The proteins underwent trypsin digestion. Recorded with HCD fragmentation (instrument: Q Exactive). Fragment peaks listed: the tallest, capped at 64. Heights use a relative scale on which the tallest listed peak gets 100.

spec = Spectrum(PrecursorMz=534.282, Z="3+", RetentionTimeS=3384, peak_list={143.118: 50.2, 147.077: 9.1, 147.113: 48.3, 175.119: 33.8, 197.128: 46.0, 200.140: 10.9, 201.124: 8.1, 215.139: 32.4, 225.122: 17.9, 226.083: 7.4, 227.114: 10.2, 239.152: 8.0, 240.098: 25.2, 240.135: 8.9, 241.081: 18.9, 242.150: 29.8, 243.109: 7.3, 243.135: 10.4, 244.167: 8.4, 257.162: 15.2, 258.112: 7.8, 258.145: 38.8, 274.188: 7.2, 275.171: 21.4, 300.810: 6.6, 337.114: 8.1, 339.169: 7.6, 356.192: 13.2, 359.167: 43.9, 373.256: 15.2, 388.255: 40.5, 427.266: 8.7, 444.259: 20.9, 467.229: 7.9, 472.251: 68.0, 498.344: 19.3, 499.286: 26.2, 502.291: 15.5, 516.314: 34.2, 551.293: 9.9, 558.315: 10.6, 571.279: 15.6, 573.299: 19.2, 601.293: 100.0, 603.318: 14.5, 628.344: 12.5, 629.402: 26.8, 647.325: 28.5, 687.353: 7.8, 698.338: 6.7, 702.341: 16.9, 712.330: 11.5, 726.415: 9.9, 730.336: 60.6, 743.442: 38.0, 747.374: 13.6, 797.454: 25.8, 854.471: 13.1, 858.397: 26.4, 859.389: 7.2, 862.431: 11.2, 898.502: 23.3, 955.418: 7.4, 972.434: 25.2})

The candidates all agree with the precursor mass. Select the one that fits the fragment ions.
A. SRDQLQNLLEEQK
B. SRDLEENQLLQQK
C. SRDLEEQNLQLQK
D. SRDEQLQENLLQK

C = SRDLEEQNLQLQK. The matched b and y ions number 3 for A, 9 for B, 12 for C and 4 for D.

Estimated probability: 0.99
Peak assignments: 147.11 y1 +K, 275.17 y2 +Q, 388.26 y3 +L, 516.31 y4 +Q, 629.40 y5 +L, 743.44 y6 +N, 359.17 b3 +SRD, 472.25 b4 +L, 601.29 b5 +E, 730.34 b6 +E, 858.40 b7 +Q, 972.43 b8 +N, 257.16 y2-H2O, 258.15 y2-NH3, 499.29 y4-NH3, 726.42 y6-NH3, 854.47 y7-NH3, 227.11 b2-NH3, 712.33 b6-H2O, 955.42 b8-NH3, 444.26 a4, 573.30 a5, 702.34 a6, 215.14 LE-CO internal, 225.12 LE-H2O internal, 242.15 LQ internal, 243.11 QN internal, 243.14 LE internal, 356.19 QNL internal